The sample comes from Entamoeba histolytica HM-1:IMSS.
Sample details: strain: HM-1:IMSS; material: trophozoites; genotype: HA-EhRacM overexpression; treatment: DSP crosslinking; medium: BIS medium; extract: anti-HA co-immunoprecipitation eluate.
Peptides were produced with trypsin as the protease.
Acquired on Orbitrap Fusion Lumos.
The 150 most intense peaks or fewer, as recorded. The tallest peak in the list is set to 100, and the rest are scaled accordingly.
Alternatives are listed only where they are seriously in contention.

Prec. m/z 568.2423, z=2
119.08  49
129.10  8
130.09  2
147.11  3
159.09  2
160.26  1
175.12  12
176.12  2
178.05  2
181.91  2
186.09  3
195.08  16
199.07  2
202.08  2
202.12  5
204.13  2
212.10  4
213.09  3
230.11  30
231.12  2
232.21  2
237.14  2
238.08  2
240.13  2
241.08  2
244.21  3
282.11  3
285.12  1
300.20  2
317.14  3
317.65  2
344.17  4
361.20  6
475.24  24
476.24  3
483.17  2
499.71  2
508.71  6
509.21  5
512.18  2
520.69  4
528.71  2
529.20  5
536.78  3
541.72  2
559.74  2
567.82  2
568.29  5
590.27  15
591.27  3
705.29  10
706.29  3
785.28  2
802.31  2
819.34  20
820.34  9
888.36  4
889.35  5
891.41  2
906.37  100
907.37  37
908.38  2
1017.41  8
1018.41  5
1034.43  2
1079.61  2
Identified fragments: 175.12 y1 +R; 361.20 y2 +W; 475.24 y3 +N; 590.27 y4 +D; 705.29 y5 +D; 819.34 y6 +N; 906.37 y7 +S; 1034.43 y8 +Q; 230.11 b2 +TQ; 317.14 b3 +S; 344.17 y2-17; 802.31 y6-17; 888.36 y7-18; 889.35 y7-17; 1017.41 y8-17; 508.71 y8-18^2+; 212.10 b2-18; 213.09 b2-17; 202.12 a2; 202.08 int. SN; 159.09 imm(W); 176.12 y1 isotope; 231.12 b2 isotope; 476.24 y3 isotope; 509.21 y8-18^2+ isotope; 591.27 y4 isotope; 706.29 y5 isotope; 820.34 y6 isotope; 907.37 y7 isotope; 908.38 y7 2nd isotope; 1018.41 y8-17 isotope
Match: TQSNDDNWR, very strong
Modified residues: none
Calculated monoisotopic mass: 1134.4690 Da
Mass error: +0.9 ppm
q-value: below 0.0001
Source protein: Filopodin, putative (EHI_080740, C4M9P2)
Protein's organism: Entamoeba histolytica
Order taken from the database: none